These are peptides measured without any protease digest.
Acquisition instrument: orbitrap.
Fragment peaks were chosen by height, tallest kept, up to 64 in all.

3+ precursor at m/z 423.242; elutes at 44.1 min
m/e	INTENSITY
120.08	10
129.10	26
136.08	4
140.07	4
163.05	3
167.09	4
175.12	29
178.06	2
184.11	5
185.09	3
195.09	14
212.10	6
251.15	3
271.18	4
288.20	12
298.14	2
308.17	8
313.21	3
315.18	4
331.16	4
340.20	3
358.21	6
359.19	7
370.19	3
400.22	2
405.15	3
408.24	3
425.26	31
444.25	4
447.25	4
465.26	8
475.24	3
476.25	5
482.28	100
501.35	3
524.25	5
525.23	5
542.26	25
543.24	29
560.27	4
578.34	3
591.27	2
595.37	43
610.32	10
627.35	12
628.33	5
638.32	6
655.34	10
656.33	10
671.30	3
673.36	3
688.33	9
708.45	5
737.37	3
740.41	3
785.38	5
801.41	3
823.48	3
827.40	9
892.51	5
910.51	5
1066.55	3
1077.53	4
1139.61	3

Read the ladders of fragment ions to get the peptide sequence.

At charge 3+, a precursor m/z of 423.242 gives a neutral mass of 1266.704 Da.

Starting from water plus a proton (19.018), the y series reads from the C-terminus:
y1 175.12: +156.10 = R
y2 288.20: +113.08 = L/I
y3 425.26: +137.06 = H
y4 482.28: +57.02 = G
y5 595.37: +113.09 = L/I
y6 708.45: +113.08 = L/I
y7 823.48: +115.03 = D
y8 910.51: +87.03 = S
Subtracting the last y ion from MH+: 357.20 = a gap, left open

b series (read from the N-terminus; start 1.007, a proton):
b 358.21: +357.20 = a gap, left open
b 560.27: +202.06 = a gap consistent with A + M, or C + V, or D + S
b 673.36: +113.09 = L/I

Together the steps give <357.20>SDLLGHLR, with each open stretch written as its mass. L is written for L/I.

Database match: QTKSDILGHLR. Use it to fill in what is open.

QTK accounts for the 357.20 gap (calc. 357.201).
Total: 1266.704 Da calculated, 1266.704 Da from the precursor.

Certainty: confident, 99%
Interpreted peaks:
175.12 y1
288.20 y2
425.26 y3
482.28 y4
595.37 y5
708.45 y6
823.48 y7
910.51 y8
358.21 b3
560.27 b5
673.36 b6
271.18 y2-NH3
408.24 y3-NH3
465.26 y4-NH3
578.34 y5-NH3
892.51 y8-H2O
447.25 y8-NH3++
212.10 b2-H2O
340.20 b3-H2O
542.26 b5-H2O
543.24 b5-NH3
655.34 b6-H2O
656.33 b6-NH3
167.09 internal GH-CO
195.09 internal GH
251.15 internal HL
308.17 internal LGH
331.16 internal KSD
444.25 internal KSDI